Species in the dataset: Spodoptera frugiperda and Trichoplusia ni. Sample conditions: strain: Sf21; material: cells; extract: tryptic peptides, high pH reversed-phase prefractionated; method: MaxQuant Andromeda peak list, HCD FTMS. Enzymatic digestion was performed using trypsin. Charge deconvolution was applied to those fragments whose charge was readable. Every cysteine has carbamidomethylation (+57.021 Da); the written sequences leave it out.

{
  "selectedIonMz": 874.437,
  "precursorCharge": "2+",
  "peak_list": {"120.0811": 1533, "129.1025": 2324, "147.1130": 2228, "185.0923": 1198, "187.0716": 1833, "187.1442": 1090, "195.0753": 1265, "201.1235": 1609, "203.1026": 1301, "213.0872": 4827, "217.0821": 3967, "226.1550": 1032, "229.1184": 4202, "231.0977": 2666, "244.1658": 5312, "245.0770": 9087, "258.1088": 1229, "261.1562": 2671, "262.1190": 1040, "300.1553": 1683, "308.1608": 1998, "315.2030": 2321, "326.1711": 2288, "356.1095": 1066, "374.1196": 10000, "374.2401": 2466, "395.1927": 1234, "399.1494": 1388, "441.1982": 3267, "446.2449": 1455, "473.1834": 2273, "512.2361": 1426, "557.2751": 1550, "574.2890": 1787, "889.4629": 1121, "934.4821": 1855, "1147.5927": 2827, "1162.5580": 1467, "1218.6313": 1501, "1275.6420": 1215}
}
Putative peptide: ETIDAAGGVFNVQMAPK (confidence 0.99)
Molecular formula: C76H122N20O25S; Monoisotopic mass: 1746.8611 Da; From protein: Eukaryotic translation initiation factor 2 subunit 1 (LOC118277519, Q8I6Y8); Position in protein: 258-274; Order taken from the database: E1-T2, I3-A5, G7-V9, F10-Q13
What each peak is: 244.17 y2, 213.09 b2-H2O, 441.20 b4-H2O, 1147.59 y11, 231.10 b2, 129.10 y1-H2O, 315.20 y3, 326.17 b3-H2O, 147.11 y1, 934.48 y8, 300.16 int(IDA), 557.28 y5-NH3, 120.08 F immonium, 1218.63 y12, 446.24 y4, 512.24 b5-H2O, 203.10 a2, 258.11 int(DAA), 226.16 y2-H2O